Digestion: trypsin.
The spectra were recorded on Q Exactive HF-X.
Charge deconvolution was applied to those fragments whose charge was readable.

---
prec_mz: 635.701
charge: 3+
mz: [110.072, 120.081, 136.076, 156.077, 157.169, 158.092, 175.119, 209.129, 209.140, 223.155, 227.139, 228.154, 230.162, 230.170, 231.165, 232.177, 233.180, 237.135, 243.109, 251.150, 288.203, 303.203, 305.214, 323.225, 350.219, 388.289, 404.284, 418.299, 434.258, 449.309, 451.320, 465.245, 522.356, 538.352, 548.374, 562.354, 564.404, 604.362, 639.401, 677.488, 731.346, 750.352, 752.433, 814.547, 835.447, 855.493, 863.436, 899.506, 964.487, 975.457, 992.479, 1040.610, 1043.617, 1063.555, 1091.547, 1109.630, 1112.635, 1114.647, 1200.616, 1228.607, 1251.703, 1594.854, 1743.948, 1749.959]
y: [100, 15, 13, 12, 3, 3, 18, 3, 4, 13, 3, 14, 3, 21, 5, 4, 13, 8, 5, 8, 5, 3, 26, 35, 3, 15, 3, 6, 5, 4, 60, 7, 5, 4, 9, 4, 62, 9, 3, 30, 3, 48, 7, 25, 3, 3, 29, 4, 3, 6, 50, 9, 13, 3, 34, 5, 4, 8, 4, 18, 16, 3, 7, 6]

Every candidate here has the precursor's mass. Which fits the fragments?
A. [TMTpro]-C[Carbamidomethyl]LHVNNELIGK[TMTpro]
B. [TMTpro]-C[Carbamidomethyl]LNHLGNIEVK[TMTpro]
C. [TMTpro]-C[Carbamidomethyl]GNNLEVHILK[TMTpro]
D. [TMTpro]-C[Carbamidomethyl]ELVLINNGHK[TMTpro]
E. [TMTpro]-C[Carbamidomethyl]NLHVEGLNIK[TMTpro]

Answer: C
Count of matched b and y ions: 2 for A, 2 for B, 10 for C, 2 for D and 3 for E.

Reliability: very strong
Explained peaks: 451.32 = y1 +K[TMTpro] | 564.40 = y2 +L | 677.49 = y3 +I | 814.55 = y4 +H | 465.25 = b1 +[TMTpro]-C[Carbamidomethyl] | 750.35 = b4 +GNN | 863.44 = b5 +L | 992.48 = b6 +E | 1091.55 = b7 +V | 1228.61 = b8 +H | 975.46 = b6-NH3 | 835.45 = a5 | 964.49 = a6 | 1063.56 = a7 | 1200.62 = a8 | 209.14 = internal VH-CO | 223.16 = internal HI-CO | 237.14 = internal VH | 251.15 = internal HI | 350.22 = internal VHI | 110.07 = imm(H) | 305.21 = intact tag